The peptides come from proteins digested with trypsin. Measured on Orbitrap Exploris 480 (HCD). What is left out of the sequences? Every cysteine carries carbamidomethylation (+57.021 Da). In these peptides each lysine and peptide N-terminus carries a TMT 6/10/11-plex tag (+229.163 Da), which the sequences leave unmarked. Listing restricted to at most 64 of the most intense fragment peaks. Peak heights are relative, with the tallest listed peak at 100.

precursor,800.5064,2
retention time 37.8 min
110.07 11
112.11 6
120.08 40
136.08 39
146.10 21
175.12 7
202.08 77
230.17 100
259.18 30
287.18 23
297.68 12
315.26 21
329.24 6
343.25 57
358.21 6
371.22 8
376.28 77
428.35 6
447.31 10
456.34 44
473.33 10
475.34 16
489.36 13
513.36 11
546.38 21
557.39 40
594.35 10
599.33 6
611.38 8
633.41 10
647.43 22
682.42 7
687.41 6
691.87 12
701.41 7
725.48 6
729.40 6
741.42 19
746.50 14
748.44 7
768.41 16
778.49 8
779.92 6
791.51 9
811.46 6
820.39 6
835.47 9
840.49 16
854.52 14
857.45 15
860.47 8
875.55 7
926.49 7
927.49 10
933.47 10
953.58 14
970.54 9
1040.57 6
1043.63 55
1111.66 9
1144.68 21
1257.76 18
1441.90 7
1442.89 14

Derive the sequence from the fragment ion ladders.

The precursor ion at m/z 800.5064 carries charge 2+, so its neutral mass is 1598.998 Da.

Stepping through the y ions from the C-terminus, beginning from water plus a proton (19.018):
y1 376.28: +357.26 = K(+229.16)
y2 489.36: +113.08 = L/I
y3 546.38: +57.02 = G
y4 647.43: +101.05 = T
y5 746.50: +99.07 = V
y6 875.55: +129.05 = E
y8 1043.63: +168.08 = a gap, perhaps A + P
y9 1144.68: +101.05 = T
y10 1257.76: +113.08 = L/I
Whole peptide (MH+) minus the last y ion: 342.25 = L/I with the terminal +229.16

b ions read from the N-terminal end; the starting point is a proton (1.007):
b1 343.25: +342.24 = L/I with the terminal +229.16
b2 456.34: +113.09 = L/I
b3 557.39: +101.05 = T
b5 725.48: +168.09 = a gap, perhaps A + P
b6 854.52: +129.04 = E
b7 953.58: +99.06 = V
b9 1111.66: +158.08 = a gap, perhaps A + S, or G + T
Last b ion to MH+ minus water: 470.33 = a gap, perhaps K(+229.16) + L/I

Partial sequence: LLT<gap 168.09>EVTGLK. Read L as L or I.

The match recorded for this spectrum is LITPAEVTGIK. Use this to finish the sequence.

Gap 168.09 -> PA (168.090)
The peptide's calculated mass is 1599.001 Da.

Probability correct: 99%
What each peak is:
230.17 tag ion
376.28 y1
343.25 b1
1043.63 y8
456.34 b2
557.39 b3
647.43 y4
546.38 y3
315.26 a1
1144.68 y9
1257.76 y10
854.52 b6
746.50 y5
953.58 b7
489.36 y2
791.51 precursor-H2O 2+
1111.66 b9
875.55 y6
428.35 a2
725.48 b5
Another precursor seems to contribute: HNLFVIEDNAQAIGSDYTFSDGTVK, 4+, precursor 800.66. Ions: y2 475.34, b3 594.35, y4 633.41, b4 741.42, y5 748.44, y6 835.47, b5 840.49